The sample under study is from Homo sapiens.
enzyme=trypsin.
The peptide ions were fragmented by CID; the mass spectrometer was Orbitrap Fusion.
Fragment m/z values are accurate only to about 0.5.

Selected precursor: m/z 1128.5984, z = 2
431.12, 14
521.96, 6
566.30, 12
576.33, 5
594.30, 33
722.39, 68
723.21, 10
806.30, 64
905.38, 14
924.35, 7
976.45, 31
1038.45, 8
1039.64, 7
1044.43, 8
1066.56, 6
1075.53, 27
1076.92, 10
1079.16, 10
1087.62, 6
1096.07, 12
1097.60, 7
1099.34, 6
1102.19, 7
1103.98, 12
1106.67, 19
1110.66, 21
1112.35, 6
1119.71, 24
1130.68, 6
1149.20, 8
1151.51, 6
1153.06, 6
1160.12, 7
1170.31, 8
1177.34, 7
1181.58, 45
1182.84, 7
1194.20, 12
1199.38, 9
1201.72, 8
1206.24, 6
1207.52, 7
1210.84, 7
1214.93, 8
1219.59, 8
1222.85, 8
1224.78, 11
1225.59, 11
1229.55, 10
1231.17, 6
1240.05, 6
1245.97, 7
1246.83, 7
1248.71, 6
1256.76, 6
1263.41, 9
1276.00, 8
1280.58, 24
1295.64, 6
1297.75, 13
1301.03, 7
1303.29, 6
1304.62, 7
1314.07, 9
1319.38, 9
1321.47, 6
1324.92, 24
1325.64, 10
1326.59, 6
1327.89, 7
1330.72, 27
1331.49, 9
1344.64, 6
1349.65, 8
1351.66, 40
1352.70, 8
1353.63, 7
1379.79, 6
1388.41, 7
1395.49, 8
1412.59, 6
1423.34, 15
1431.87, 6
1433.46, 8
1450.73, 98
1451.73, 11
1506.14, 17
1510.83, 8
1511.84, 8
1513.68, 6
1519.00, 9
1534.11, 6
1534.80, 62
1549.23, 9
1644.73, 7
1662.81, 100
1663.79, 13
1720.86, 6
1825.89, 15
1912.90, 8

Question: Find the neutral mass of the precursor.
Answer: A neutral mass of 2255.182 Da follows from (m/z − 1.00728) × 2.

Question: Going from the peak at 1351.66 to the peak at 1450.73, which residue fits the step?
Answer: A residue mass of 99.07, that of valine (V), matches the observed gap of 99.07.

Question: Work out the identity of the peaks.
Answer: 722.39: y6, 924.35: y8 +SD, 1181.58: y11 +GSL, 1280.58: y12 +V, 1351.66: y13 +A, 1450.73: y14 +V, 1662.81: y16 +PD, 1825.89: y17 +Y, 1912.90: y18 +S, 431.12: b2 +[TMT6plex]-NS, 594.30: b3 +Y, 806.30: b5 +PD, 905.38: b6 +V, 976.45: b7 +A, 1075.53: b8 +V, 1219.59: b10 +GS, 1534.80: b13 +LSD, 1720.86: b15 +SV, 1644.73: y16-H2O, 576.33: b3-H2O, 566.30: a3, 1304.62: a11, 1119.71: p-H2O++, 723.21: y6 iso1, 1352.70: y13 iso1, 1451.73: y14 iso1, 1663.79: y16 iso1

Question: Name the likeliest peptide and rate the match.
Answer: {"[TMT6plex]-NSYPDVAVGSLSDSVTIFR": 0.90}

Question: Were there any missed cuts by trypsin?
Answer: Zero missed sites.